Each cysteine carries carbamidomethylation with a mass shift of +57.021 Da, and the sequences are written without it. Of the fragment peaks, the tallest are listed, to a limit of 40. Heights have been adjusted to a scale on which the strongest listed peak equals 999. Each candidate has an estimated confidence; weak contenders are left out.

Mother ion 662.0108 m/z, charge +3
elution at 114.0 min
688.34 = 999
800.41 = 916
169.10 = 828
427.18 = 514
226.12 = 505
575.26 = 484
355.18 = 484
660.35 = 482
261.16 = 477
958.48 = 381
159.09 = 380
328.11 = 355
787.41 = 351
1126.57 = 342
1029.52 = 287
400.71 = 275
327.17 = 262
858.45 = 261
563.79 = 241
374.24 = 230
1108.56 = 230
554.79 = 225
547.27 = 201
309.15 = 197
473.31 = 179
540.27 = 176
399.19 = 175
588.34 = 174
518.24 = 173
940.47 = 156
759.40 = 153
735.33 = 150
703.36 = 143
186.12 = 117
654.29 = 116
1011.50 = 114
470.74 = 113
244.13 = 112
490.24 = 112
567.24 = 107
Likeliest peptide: PAWYGLVAPAGTPDDVINK, probability 99%
Modified residues: none
Calculated monoisotopic mass: 1983.0102 Da
Precursor mass error: +0.2 ppm
Explained intensity: 91%
Bond coverage: 15 of 18
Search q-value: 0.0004
Peptide ends: one end was not made by the enzyme
Order taken from the database: P1-A2, G11-T12, N18-K19
Peak assignments: {"159.09": "Imm-W", "169.10": "b2", "226.12": "int(PAG)", "244.13": "y2-NH3", "261.16": "y2", "327.17": "int(PAGT)", "328.11": "int(PDD)", "355.18": "b3", "374.24": "y3", "400.71": "y7^2", "427.18": "int(PDDV)", "470.74": "y9-H2O^2", "473.31": "y4", "490.24": "a4", "518.24": "b4", "540.27": "int(PDDVI)", "547.27": "a5", "554.79": "y11-H2O^2", "563.79": "y11^2", "575.26": "b5", "588.34": "y5", "660.35": "a6", "688.34": "b6", "703.36": "y6", "787.41": "b7", "800.41": "y7", "858.45": "b8", "940.47": "y9-H2O", "958.48": "y9", "1029.52": "y10", "1108.56": "y11-H2O", "1126.57": "y11"}

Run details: The analysed material came from Cupriavidus metallidurans CH34. The enzyme used for digestion was trypsin. The fragmentation method was HCD, and the measurements were made on Orbitrap Exploris 480.